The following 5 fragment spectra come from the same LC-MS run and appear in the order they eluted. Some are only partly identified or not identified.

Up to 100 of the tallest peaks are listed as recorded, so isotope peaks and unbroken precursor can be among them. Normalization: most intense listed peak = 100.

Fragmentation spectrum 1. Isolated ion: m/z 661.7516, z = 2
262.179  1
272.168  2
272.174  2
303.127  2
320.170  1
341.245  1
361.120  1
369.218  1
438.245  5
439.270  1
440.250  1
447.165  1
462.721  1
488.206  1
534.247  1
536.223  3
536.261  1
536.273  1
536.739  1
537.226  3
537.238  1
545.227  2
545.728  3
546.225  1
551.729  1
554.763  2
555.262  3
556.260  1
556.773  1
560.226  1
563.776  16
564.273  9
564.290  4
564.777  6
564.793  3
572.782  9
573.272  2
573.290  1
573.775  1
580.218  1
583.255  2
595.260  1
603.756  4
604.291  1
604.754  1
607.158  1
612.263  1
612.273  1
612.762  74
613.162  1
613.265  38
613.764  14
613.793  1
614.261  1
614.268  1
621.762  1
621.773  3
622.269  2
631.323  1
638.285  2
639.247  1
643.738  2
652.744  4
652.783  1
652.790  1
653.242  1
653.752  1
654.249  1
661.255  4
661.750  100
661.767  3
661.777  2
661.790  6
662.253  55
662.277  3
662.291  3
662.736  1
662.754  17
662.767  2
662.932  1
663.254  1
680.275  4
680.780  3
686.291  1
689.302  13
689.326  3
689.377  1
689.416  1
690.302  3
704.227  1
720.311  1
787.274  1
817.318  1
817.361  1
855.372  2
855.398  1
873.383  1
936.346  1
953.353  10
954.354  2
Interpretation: YRNEGS(+79.97)PS(+79.97)PR 98%
Calculated mass: 1321.4853 Da | From protein: Zinc finger CCCH domain-containing protein 13 (ZC3H13, Q5T200) | Taxon: Homo sapiens
Matched peaks: 272.174 y2; 303.127 y5-H3PO4^2+; 320.170 b2; 438.245 y4-H3PO4; 536.223 y4; 580.218 y9^2+; 612.762 precursor-H3PO4^2+; 613.265 precursor-H3PO4^2+ M+1; 613.764 precursor-H3PO4^2+ M+2; 614.261 precursor-H3PO4^2+ M+3; 614.268 precursor-H3PO4^2+ M+3; 652.744 precursor-H2O^2+; 653.242 precursor-H2O^2+ M+1; 661.750 precursor^2+; 689.302 b6-H3PO4; 787.274 b6; 953.353 b8-H3PO4; 954.354 b8-H3PO4 M+1

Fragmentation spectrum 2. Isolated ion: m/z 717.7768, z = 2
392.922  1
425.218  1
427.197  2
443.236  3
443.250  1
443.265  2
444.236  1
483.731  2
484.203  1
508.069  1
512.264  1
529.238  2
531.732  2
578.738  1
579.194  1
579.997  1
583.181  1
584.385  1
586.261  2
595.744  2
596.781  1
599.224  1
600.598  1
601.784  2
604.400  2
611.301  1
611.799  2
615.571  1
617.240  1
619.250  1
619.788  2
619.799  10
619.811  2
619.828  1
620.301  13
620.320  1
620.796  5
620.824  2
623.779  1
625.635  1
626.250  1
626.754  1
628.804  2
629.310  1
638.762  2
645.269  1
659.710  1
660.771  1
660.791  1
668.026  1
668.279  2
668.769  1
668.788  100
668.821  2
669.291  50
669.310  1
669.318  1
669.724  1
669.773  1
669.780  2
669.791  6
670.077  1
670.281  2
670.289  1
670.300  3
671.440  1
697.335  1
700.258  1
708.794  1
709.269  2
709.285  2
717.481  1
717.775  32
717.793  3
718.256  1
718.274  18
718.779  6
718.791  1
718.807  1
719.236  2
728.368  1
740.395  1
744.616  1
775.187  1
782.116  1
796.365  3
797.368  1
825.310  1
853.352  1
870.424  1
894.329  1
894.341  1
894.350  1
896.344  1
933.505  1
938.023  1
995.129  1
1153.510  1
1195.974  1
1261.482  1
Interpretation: IS(+79.97)GEDRSS(+79.97)PGNR 55%; ISGEDRS(+79.97)S(+79.97)PGNR 25%; IS(+79.97)GEDRS(+79.97)SPGNR 5%
The peaks do not settle the modification site.
From protein: GA-binding protein alpha chain (GABPA, Q06546) | Taxon: Homo sapiens
Matched peaks, assuming the first: 443.236 y4; 444.236 y4 M+1; 484.203 b5-H3PO4; 512.264 y5-H3PO4; 668.788 precursor-H3PO4^2+; 669.291 precursor-H3PO4^2+ M+1; 709.269 precursor-NH3^2+; 717.775 precursor^2+; 718.274 precursor^2+ M+1; 718.779 precursor^2+ M+2; 825.310 b7; 853.352 y7; 870.424 y8-H3PO4; 894.341 b8-H3PO4

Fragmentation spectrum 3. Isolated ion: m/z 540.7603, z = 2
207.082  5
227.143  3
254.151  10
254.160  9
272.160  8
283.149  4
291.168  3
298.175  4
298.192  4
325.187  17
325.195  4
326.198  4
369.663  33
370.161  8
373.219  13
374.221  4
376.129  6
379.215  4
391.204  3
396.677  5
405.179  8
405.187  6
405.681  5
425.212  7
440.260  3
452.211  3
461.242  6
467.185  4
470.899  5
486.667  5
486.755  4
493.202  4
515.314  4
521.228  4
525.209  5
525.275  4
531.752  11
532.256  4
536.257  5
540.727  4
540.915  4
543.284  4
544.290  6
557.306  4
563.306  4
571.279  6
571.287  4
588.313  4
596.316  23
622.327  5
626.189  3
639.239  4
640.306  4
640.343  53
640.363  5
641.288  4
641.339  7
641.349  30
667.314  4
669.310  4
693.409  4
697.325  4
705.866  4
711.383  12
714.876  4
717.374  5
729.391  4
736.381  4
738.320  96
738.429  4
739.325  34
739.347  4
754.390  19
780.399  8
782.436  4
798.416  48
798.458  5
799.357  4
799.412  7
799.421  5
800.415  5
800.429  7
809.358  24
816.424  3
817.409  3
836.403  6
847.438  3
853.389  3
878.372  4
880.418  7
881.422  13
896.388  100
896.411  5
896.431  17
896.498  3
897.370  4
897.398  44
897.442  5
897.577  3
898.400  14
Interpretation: AISAPTS(+79.97)PTR 85%; AISAPT(+79.97)SPTR 15%
The peaks do not settle the modification site.
Calculated mass: 1079.5012 Da | From protein: Mitochondrial dynamics protein MIEF1 (MIEF1, Q9NQG6) | Taxon: Homo sapiens
Matched peaks, assuming the first: 254.151 b3-H2O; 272.160 b3; 325.187 b4-H2O; 369.663 y6^2+; 370.161 y6^2+ M+1; 373.219 y3; 374.221 y3 M+1; 405.179 y7^2+; 405.681 y7^2+ M+1; 531.752 precursor-H2O^2+; 532.256 precursor-H2O^2+ M+1; 543.284 y5-H3PO4; 640.343 y6-H3PO4; 711.383 y7-H3PO4; 738.320 y6; 739.325 y6 M+1; 798.416 y8-H3PO4; 799.412 y8-H3PO4 M+1; 800.415 y8-H3PO4 M+2; 809.358 y7; 878.372 y8-H2O; 896.388 y8

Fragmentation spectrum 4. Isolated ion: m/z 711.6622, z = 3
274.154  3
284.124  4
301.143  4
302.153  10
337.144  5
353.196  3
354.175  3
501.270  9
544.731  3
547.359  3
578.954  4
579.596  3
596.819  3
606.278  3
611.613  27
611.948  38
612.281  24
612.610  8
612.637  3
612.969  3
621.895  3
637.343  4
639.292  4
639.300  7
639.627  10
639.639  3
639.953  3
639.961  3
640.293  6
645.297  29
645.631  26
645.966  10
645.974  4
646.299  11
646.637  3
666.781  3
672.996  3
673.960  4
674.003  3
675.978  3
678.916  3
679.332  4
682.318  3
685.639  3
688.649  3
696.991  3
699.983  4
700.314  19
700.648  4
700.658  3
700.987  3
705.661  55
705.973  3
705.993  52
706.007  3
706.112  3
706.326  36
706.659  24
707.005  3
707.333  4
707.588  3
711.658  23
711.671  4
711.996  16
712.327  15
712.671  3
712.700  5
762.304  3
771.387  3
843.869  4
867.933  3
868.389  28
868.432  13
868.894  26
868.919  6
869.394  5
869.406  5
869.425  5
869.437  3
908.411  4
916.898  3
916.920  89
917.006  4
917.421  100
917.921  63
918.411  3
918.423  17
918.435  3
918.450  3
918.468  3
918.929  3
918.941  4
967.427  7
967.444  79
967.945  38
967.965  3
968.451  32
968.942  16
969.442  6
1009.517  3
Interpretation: AQTPPGPSLSGSKS(+79.97)PC(+57.02)PQEK 75%; AQTPPGPSLSGS(+79.97)KSPC(+57.02)PQEK 10%
The peaks do not settle the modification site.
From protein: Serine/arginine repetitive matrix protein 2 (SRRM2, Q9UQ35) | Taxon: Homo sapiens
Matched peaks, assuming the first: 284.124 b3-NH3; 501.270 y4; 611.613 y17^3+; 611.948 y17^3+ M+1; 612.281 y17^3+ M+2; 612.610 y17^3+ M+3; 645.297 y18^3+; 645.631 y18^3+ M+1; 645.966 y18^3+ M+2; 646.299 y18^3+ M+3; 705.661 precursor-H2O^3+; 705.993 precursor-H2O^3+ M+1; 706.326 precursor-H2O^3+ M+2; 706.659 precursor-H2O^3+ M+3; 711.658 precursor^3+; 711.996 precursor^3+ M+1; 712.327 precursor^3+ M+2; 867.933 y17-H3PO4^2+; 868.389 y16^2+; 868.894 y16^2+ M+1; 869.394 y16^2+ M+2; 908.411 y17-NH3^2+; 916.920 y17^2+; 917.421 y17^2+ M+1; 917.921 y17^2+ M+2; 918.423 y17^2+ M+3; 918.450 y18-H3PO4^2+; 918.468 b10-H2O; 967.444 y18^2+; 967.945 y18^2+ M+1; 968.451 y18^2+ M+2

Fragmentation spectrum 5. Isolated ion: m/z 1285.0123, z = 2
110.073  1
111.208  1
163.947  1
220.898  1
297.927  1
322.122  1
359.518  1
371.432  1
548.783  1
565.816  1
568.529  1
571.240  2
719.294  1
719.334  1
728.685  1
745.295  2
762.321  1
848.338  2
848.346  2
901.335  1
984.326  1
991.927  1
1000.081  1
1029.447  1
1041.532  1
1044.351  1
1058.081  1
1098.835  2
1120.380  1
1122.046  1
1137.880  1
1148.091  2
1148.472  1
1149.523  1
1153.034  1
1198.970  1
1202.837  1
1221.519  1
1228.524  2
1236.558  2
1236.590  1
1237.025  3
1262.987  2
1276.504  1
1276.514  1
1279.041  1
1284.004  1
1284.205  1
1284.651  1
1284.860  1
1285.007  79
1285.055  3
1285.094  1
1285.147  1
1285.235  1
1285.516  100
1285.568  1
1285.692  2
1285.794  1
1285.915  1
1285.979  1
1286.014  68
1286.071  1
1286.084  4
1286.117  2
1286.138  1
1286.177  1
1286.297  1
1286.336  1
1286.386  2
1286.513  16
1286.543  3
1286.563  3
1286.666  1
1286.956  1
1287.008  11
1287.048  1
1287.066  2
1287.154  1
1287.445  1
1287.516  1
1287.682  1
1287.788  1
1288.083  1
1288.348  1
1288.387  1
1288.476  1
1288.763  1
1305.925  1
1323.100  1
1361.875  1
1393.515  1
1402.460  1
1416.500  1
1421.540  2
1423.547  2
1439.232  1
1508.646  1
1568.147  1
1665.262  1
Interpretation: TATC(+57.02)HSSSS(+79.97)PPIDAASAEPY(+79.97)GFR 45%; TATC(+57.02)HSSS(+79.97)SPPIDAASAEPY(+79.97)GFR 25%; TATC(+57.02)HS(+79.97)SSSPPIDAASAEPY(+79.97)GFR 10%
The peaks do not settle the modification site.
From protein: Microtubule-associated protein 1B (MAP1B, P46821) | Taxon: Homo sapiens
Matched peaks, assuming the first: 110.073 imm(H); 719.294 y5; 745.295 b7; 848.338 y6; 1148.472 y10; 1198.970 y21^2+; 1276.504 precursor-NH3^2+; 1285.007 precursor^2+; 1421.540 b13

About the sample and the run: This sample is of Homo sapiens origin. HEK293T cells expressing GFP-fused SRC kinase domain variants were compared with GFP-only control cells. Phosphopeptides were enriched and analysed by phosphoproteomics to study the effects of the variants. The sample: strain: HEK293T; material: cell lysate; extract: TiO2 phosphopeptide enrichment. Proteins were proteolysed with trypsin.